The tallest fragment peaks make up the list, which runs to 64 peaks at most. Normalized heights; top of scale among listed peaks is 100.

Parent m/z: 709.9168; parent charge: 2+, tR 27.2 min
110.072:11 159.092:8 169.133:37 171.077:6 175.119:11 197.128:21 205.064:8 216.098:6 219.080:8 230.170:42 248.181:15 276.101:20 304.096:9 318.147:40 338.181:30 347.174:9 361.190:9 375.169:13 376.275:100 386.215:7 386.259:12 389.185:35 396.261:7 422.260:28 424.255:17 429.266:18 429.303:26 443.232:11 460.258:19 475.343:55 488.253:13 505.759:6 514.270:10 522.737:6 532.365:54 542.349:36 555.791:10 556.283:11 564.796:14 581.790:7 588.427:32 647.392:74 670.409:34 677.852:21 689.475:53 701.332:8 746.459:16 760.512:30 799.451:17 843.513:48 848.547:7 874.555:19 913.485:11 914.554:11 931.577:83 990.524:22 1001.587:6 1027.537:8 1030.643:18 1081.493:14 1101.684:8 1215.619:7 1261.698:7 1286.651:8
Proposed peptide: LGM(+15.99)AVGNATLVK(+229.16)
Est. probability: 0.99
Next best: nothing close
Modifications: oxidation on M3 and a TMT 6/10/11-plex tag on K12
Calculated mass: 1417.8166 Da
Precursor error: +1.7 ppm
Cleavages seen: 9 of 11
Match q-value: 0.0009
Protein: Aminotransferase (DQK91_06245, A0A6P1ZI72)
Protein positions: 252-263
Matched peaks:
205.06,int. GM(+15.99)
219.08,int. M(+15.99)A
230.17,tag ion
276.10,int. GM(+15.99)A
318.15,b3
361.19,a4
375.17,int. GM(+15.99)AV
376.28,y1
389.19,b4
424.26,b5-CH4SO
429.27,y6-NH3 2+
460.26,a5
475.34,y2
488.25,b5
588.43,y3
689.48,y4
760.51,y5
874.56,y6
914.55,y7-NH3
931.58,y7
1030.64,y8
1101.68,y9

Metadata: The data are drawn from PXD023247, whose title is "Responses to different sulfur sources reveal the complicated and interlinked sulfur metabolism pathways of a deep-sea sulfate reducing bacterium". Species: Oceanidesulfovibrio marinus. Recorded for this sample: run type: fraction series; strain: CS1; material: cells. Protease for the digest: trypsin. Instrument = Q Exactive Plus; fragmentation = HCD.